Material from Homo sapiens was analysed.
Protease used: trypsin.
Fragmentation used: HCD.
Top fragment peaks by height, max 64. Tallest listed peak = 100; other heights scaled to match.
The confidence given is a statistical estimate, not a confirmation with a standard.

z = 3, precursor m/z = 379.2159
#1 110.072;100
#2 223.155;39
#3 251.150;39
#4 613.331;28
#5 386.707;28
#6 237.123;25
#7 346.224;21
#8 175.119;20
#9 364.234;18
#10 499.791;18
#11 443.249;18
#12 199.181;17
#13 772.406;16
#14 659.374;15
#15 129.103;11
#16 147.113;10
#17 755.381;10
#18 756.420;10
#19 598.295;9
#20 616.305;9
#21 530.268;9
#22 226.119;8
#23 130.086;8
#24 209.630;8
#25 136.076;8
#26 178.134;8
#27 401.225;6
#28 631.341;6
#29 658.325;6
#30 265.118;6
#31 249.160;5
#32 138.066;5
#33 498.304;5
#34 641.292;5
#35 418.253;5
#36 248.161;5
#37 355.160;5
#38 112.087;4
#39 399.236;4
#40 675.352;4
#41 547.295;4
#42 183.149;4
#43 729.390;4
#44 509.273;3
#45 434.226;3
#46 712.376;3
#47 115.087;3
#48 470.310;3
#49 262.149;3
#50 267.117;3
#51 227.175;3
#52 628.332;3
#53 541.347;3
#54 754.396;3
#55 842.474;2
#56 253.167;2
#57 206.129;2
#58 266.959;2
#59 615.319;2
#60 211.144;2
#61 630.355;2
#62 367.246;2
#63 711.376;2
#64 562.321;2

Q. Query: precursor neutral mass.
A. From (m/z − 1.00728) × 3 we get 1134.626 Da.

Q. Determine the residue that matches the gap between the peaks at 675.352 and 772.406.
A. It works out to 97.054, which fits proline (P) (residue mass 97.053).

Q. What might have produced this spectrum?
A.
#1 HLIPQESRR, confident

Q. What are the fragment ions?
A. H immonium (110.072), a2 (223.155), b2 (251.150), y6 2+ (386.707), b3-H2O (346.224), y1 (175.119), b3 (364.234), y8 2+ (499.791), y7 2+ (443.249), internal-LI-CO (199.181), y6 (772.406), y6-NH3 (755.381), internal-PQESR (598.295), y4-NH3 (530.268), internal-PQ (226.119), y3 2+ (209.630), y3-NH3 (401.225), y5-NH3 (658.325), y3 (418.253), internal-PQE (355.160), R-NH3 immonium (112.087), y5 (675.352), y4 (547.295), internal-IP-CO (183.149), internal-LI (227.175), y6-H2O (754.396), internal-IP (211.144)

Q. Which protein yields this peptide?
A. BCL-6 corepressor (BCOR, Q6W2J9), residues 1367 to 1375.

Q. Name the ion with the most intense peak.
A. Assignment for m/z 110.072: H immonium, i.e. the immonium ion of histidine.